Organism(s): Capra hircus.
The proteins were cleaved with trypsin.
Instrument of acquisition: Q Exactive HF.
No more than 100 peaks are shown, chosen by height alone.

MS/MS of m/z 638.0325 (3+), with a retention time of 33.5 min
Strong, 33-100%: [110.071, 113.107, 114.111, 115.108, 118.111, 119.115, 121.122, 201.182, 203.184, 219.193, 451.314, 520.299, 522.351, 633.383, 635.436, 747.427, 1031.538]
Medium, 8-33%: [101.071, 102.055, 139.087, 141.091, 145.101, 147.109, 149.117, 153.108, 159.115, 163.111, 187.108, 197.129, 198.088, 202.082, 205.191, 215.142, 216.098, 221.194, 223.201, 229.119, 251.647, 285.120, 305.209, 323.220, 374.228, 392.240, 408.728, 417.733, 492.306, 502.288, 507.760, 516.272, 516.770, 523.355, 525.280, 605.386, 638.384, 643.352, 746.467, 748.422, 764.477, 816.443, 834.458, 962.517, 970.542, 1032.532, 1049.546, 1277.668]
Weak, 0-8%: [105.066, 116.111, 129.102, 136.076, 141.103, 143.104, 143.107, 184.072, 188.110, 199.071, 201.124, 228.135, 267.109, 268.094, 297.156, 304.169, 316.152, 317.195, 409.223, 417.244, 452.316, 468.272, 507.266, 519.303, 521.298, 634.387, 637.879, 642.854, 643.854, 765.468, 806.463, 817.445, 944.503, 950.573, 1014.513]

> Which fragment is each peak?
101.071 (immonium Q), 102.055 (immonium E), 113.107 (reporter), 114.111 (reporter), 115.108 (reporter), 116.111 (reporter), 118.111 (reporter), 119.115 (reporter), 121.122 (reporter), 184.072 (int NS-H2O), 187.108 (int SV), 198.088 (int SQ-H2O), 201.124 (int VE-CO), 202.082 (int NS), 216.098 (int SQ), 228.135 (int LN), 229.119 (int VE), 305.209 (intact tag), 374.228 (y4-NH3^2+), 392.240 (b1), 451.314 (y1), 452.316 (y1 isotope), 492.306 (a2), 502.288 (b2-H2O), 520.299 (b2), 521.298 (b2 isotope), 522.351 (y2), 523.355 (y2 isotope), 605.386 (a3), 633.383 (b3), 634.387 (b3 isotope), 635.436 (y3), 746.467 (y4-H2O), 747.427 (b4), 764.477 (y4), 806.463 (a5), 816.443 (b5-H2O), 817.445 (b5-H2O isotope), 834.458 (b5), 944.503 (b6-H2O), 950.573 (y6), 962.517 (b6), 1031.538 (b7-H2O), 1049.546 (b7), 1277.668 (b9)

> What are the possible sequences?
1) (itraq8)-SQLNSQSVEIAK(itraq8)	0.99

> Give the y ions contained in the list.
y1, y2, y3, y4 and y6.